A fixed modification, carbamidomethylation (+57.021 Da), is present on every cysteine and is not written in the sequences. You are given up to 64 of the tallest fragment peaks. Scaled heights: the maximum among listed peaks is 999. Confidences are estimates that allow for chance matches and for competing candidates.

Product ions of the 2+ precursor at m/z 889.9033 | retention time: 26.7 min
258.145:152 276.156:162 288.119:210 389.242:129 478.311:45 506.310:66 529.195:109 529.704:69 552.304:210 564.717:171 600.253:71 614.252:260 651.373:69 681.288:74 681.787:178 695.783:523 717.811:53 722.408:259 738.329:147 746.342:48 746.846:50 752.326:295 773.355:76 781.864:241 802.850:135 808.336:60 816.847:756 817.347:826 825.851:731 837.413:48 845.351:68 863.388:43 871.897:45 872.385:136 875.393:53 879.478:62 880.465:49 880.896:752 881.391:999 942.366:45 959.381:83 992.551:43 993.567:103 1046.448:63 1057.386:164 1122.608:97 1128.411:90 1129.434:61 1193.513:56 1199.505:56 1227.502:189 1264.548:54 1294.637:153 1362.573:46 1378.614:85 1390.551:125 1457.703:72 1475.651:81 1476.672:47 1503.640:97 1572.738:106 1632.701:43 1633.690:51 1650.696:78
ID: SEALNAFGNDAVYIEK, carrying a potassium ion in place of a proton (+37.956 Da) at an undetermined site (confidence 0.90)
Taxon: Myxococcus xanthus
Measured neutral mass: 1777.792 Da
Annotated peaks:
258.145 152 y_2-H2O
276.156 162 y_2
288.119 210 b_3
389.242 129 y_3
478.311 45 n/a
506.310 66 n/a
529.195 109 n/a
529.704 69 n/a
552.304 210 y_4
564.717 171 n/a
600.253 71 n/a
614.252 260 n/a
651.373 69 y_5
681.288 74 y_12-NH3++
681.787 178 n/a
695.783 523 n/a
717.811 53 n/a
722.408 259 y_6
738.329 147 n/a
746.342 48 y_13++
746.846 50 y_13++ isotope
752.326 295 n/a
773.355 76 b_8-NH3
781.864 241 y_14++
802.850 135 n/a
808.336 60 n/a
816.847 756 n/a
817.347 826 n/a
825.851 731 n/a
837.413 48 n/a
845.351 68 n/a
863.388 43 n/a
871.897 45 n/a
872.385 136 n/a
875.393 53 y_7
879.478 62 n/a
880.465 49 n/a
880.896 752 precursor-H2O++
881.391 999 precursor-NH3++
942.366 45 n/a
959.381 83 n/a
992.551 43 n/a
993.567 103 n/a
1046.448 63 y_9
1057.386 164 b_10
1122.608 97 n/a
1128.411 90 n/a
1129.434 61 n/a
1193.513 56 y_10
1199.505 56 a_12
1227.502 189 b_12
1264.548 54 y_11
1294.637 153 n/a
1362.573 46 a_13
1378.614 85 y_12
1390.551 125 b_13
1457.703 72 n/a
1475.651 81 a_14
1476.672 47 n/a
1503.640 97 b_14
1572.738 106 n/a
1632.701 43 b_15
1633.690 51 n/a
1650.696 78 n/a

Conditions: Organism of origin: Myxococcus xanthus DK 1622. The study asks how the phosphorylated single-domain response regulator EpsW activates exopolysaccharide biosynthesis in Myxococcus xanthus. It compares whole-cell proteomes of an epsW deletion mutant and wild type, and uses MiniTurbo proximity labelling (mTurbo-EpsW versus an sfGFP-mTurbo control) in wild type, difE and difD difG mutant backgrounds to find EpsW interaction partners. Sample conditions: strain: DK1622 background; material: cells. Proteins were proteolysed with trypsin. Which instrument and fragmentation? Orbitrap Exploris 480 and HCD.